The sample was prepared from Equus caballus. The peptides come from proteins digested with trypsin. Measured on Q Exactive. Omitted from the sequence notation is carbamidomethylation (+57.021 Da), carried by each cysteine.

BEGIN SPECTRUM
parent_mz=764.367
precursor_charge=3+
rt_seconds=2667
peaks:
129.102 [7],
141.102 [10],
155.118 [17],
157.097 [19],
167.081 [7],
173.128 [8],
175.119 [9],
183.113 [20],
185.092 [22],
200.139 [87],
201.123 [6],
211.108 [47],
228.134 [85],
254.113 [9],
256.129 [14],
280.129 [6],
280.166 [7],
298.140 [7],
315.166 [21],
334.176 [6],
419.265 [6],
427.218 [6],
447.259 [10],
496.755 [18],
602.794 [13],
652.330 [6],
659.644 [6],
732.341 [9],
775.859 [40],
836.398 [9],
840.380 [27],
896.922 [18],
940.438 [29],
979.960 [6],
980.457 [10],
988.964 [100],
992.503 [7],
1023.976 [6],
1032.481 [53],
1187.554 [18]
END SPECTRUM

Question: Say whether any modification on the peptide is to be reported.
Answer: Negative.

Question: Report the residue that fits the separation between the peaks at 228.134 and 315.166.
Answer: The gap amounts to 87.032; the matching residue is serine (S) at residue mass 87.032.

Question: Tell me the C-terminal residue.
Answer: R = arginine.

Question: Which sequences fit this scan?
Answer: NLSPSLESCVPDRGQQYQGR
Est. probability: 99%

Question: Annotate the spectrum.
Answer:
157.097 SP-CO internal
167.081 SP-H2O internal
173.128 LS-CO internal
175.119 y1+
183.113 LS-H2O internal
185.092 SP internal
200.139 a2+
201.123 LS internal
211.108 b2-NH3+
228.134 b2+
298.140 b3-NH3+
315.166 b3+
427.218 PSLE internal
496.755 y8++
602.794 y10++
652.330 y11++
659.644 y17+++
732.341 y12++
775.859 y13++
836.398 y7+
840.380 y14++
896.922 y15++
940.438 y16++
979.960 y17-H2O++
980.457 y17-NH3++
988.964 y17++
992.503 y8+
1023.976 y18-NH3++
1032.481 y18++
1187.554 y10-NH3+